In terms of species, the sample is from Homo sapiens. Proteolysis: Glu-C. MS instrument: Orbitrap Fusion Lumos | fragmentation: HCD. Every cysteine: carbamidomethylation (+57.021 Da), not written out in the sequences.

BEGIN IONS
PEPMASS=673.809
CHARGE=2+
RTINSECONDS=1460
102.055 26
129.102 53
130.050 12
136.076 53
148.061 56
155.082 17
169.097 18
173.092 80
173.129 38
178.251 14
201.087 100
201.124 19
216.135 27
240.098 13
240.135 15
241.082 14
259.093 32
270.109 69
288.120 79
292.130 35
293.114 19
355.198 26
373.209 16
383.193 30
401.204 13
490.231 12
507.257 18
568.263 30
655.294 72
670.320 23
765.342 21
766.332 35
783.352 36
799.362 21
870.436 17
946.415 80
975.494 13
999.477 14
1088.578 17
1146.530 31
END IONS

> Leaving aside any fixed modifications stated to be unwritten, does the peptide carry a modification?
Modifications to report: none.

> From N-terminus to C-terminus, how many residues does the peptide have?
A total of 11 residues.

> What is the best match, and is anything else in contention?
{"AESLYQSKYEE": 0.99}

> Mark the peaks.
148.061 (y1) | 568.263 (y4) | 655.294 (y5) | 783.352 (y6) | 946.415 (y7) | 1146.530 (y9) | 201.087 (b2) | 288.120 (b3) | 401.204 (b4) | 130.050 (y1-H2O) | 259.093 (y2-H2O) | 765.342 (y6-H2O) | 766.332 (y6-NH3) | 270.109 (b3-H2O) | 383.193 (b4-H2O) | 173.092 (a2) | 373.209 (a4) | 173.129 (int. SL-CO) | 201.124 (int. SL) | 216.135 (int. SK) | 292.130 (int. YQ) | 293.114 (int. YE) | 507.257 (int. YQSK) | 102.055 (imm(E)) | 136.076 (imm(Y))

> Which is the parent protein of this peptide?
Keratin, type II cytoskeletal 1 (KRT1, P04264), residues 369 to 379.

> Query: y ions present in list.
y1, y4, y5, y6, y7 and y9.

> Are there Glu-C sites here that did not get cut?
Cleavage was missed after E2 and E10, for a total of 2.